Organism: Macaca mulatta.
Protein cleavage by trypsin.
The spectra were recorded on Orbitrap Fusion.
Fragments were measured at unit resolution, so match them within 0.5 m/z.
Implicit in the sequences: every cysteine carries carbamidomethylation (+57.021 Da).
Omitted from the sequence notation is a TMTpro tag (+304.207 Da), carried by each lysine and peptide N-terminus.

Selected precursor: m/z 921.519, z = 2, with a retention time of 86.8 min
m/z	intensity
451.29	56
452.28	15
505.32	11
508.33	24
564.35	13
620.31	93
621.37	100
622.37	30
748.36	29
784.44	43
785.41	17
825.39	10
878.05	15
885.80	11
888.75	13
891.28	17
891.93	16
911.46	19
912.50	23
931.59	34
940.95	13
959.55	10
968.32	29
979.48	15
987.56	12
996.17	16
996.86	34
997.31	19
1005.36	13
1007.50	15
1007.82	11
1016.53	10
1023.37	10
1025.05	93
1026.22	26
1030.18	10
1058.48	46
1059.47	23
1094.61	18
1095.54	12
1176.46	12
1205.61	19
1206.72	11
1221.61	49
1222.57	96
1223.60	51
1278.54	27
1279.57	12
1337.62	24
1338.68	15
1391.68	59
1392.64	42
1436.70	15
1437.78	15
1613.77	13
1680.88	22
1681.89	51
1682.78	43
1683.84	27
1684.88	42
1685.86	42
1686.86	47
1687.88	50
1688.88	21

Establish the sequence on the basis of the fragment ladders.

Given a precursor m/z of 921.519 and a charge of 2+, the neutral mass equals 1841.023 Da.

y series from the C-terminal end, starting value H2O + H+ (19.018):
y1 451.29: +432.27 = K(+304.21)
y2 564.35: +113.06 = L/I
y3 621.37: +57.02 = G
y4 784.44: +163.07 = Y
y5 931.59: +147.15 = F
y6 1094.61: +163.02 = Y
y7 1222.57: +127.96 = Q
y8 1337.62: +115.05 = D
y9 1436.70: +99.08 = V
Intact peptide (MH+) less the final y ion: 405.33 = T with the terminal +304.21

Beginning at a proton (1.007), read the b ions from the N-terminus:
b2 505.32: +504.31 = a gap that could be A + E, or L/I + S, or T + V, after taking off the terminal +304.21
b3 620.31: +114.99 = D
b4 748.36: +128.05 = Q
b5 911.46: +163.10 = Y
b6 1058.48: +147.02 = F
b7 1221.61: +163.13 = Y
b8 1278.54: +56.93 = G
b9 1391.68: +113.14 = L/I
Whole peptide (MH+, less water) minus the last b ion: 432.34 = K(+304.21)

Peptide: TVDQYFYGIK | calculated mass: 1841.022 Da. The ladders do not distinguish L from I.

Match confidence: firm, 99%
Assignments:
m/z 451.29: y1
m/z 452.28: y1 isotope
m/z 505.32: b2
m/z 564.35: y2
m/z 620.31: b3
m/z 621.37: y3
m/z 622.37: y3 isotope
m/z 748.36: b4
m/z 784.44: y4
m/z 785.41: y4 isotope
m/z 911.46: b5
m/z 912.50: parent-H2O++
m/z 931.59: y5
m/z 1058.48: b6
m/z 1059.47: b6 isotope
m/z 1094.61: y6
m/z 1095.54: y6 isotope
m/z 1205.61: y7-NH3
m/z 1206.72: y7-NH3 isotope
m/z 1221.61: b7
m/z 1222.57: y7
m/z 1223.60: y7 isotope
m/z 1278.54: b8
m/z 1279.57: b8 isotope
m/z 1337.62: y8
m/z 1338.68: y8 isotope
m/z 1391.68: b9
m/z 1392.64: b9 isotope
m/z 1436.70: y9
m/z 1437.78: y9 isotope